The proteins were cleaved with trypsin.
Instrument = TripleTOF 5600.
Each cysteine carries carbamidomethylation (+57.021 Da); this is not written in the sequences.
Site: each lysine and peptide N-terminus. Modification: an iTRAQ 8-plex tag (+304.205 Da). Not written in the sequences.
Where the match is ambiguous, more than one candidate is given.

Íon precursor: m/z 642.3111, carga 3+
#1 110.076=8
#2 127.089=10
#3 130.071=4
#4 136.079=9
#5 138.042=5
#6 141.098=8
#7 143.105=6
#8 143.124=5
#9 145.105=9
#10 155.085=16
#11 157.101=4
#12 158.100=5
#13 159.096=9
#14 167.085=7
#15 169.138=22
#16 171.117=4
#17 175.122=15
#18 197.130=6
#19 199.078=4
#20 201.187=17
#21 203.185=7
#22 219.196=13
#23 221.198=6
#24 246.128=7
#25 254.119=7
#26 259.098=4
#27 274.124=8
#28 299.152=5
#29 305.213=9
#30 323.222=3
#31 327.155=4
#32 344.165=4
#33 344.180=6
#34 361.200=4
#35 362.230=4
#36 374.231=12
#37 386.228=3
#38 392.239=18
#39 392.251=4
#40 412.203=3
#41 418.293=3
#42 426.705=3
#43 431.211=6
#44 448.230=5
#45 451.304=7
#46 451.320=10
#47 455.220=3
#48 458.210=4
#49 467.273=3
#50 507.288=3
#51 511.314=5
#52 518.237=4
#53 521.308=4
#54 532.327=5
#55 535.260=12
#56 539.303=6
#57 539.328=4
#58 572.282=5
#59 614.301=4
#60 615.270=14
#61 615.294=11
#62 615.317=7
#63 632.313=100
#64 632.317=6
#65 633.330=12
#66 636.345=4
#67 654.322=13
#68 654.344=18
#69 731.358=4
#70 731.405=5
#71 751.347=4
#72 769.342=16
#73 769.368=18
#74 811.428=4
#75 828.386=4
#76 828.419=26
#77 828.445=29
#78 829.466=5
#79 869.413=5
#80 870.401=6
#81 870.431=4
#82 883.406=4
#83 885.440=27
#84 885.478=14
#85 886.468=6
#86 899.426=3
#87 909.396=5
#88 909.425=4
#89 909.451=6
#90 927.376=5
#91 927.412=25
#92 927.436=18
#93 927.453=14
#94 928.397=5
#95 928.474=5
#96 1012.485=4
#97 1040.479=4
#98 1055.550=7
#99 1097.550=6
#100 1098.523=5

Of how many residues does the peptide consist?
15 residues.

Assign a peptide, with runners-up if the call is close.
  SFDDTGLGPVPSSWR (prob. 99%)

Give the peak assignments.
| m/z | ion |
|---|---|
| 175.12 | y1 |
| 361.20 | y2 |
| 448.23 | y3 |
| 535.26 | y4 |
| 632.32 | y5 |
| 828.45 | y7 |
| 885.44 | y8 |
| 1055.55 | y10 |
| 392.24 | b1 |
| 539.30 | b2 |
| 654.34 | b3 |
| 769.37 | b4 |
| 870.40 | b5 |
| 927.44 | b6 |
| 1097.55 | b8 |
| 344.17 | y2-NH3 |
| 431.21 | y3-NH3 |
| 518.24 | y4-NH3 |
| 614.30 | y5-H2O |
| 615.29 | y5-NH3 |
| 521.31 | b2-H2O |
| 751.35 | b4-H2O |
| 909.43 | b6-H2O |
| 511.31 | a2 |
| 654.32 | int. PVPSSW |
| 305.21 | cleaved tag |